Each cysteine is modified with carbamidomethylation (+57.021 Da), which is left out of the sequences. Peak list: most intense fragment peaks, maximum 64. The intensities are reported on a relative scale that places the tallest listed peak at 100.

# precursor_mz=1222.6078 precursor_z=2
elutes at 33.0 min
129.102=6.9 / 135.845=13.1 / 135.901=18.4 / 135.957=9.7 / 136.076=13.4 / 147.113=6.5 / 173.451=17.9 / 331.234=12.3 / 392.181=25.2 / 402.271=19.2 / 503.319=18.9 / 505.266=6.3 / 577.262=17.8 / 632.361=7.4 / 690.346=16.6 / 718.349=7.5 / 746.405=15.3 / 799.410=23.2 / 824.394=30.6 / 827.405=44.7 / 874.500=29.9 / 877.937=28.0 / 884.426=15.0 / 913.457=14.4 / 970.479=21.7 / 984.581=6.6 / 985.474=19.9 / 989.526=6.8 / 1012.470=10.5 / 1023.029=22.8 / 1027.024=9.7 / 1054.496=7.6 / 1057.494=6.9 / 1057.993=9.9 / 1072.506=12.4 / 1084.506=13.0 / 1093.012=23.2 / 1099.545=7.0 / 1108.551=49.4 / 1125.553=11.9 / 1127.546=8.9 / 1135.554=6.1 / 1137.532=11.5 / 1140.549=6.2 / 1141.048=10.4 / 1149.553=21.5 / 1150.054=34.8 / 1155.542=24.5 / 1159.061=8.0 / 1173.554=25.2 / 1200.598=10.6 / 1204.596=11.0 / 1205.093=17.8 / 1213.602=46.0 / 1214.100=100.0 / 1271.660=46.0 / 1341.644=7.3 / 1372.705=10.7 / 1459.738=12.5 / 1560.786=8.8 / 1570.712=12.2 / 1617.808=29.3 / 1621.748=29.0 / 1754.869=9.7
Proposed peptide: IDYINAHGTSTPANDKNETAAIK
Assignment confidence: 99%
Mods: none; Chemical formula: C104H166N30O38; Precursor error: +1.3 ppm; Explained intensity: 77%; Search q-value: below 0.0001; Protein: 3-oxoacyl-[acyl-carrier-protein] synthase 2 (SMUL_2526, A0AA86AN82); Protein positions: 291-313; Stretches of unproven order: I1-D2, P12-A13
Fragment ions:
m/z 147.113: y1
m/z 331.234: y3
m/z 402.271: y4
m/z 503.319: y5
m/z 632.361: y6
m/z 746.405: y7
m/z 874.500: y8
m/z 989.526: y9
m/z 1271.660: y12
m/z 1372.705: y13
m/z 1459.738: y14
m/z 1560.786: y15
m/z 1617.808: y16
m/z 1754.869: y17
m/z 877.937: y17++
m/z 913.457: y18++
m/z 970.479: y19++
m/z 1027.024: y20++
m/z 1108.551: y21++
m/z 392.181: b3
m/z 505.266: b4
m/z 690.346: b6
m/z 827.405: b7
m/z 884.426: b8
m/z 985.474: b9
m/z 1072.506: b10
m/z 1173.554: b11
m/z 1341.644: b13
m/z 1570.712: b15
m/z 1057.494: b20++
m/z 1093.012: b21++
m/z 1149.553: b22++
m/z 129.102: y1-H2O
m/z 1099.545: y21-H2O++
m/z 1054.496: b10-H2O
m/z 1155.542: b11-H2O
m/z 1084.506: b21-NH3++
m/z 1140.549: b22-H2O++
m/z 1141.048: b22-NH3++
m/z 799.410: a7
m/z 1213.602: prec-H2O++
m/z 1214.100: prec-NH3++
m/z 136.076: Y immonium
m/z 1057.993: b20++ M+1
m/z 1150.054: b22++ M+1

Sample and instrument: Species in the dataset: Sulfurospirillum multivorans and Sulfurospirillum cavolei NBRC 109482. Proteins were subjected to digestion with trypsin. Instrument: Orbitrap Fusion (fragmentation by HCD).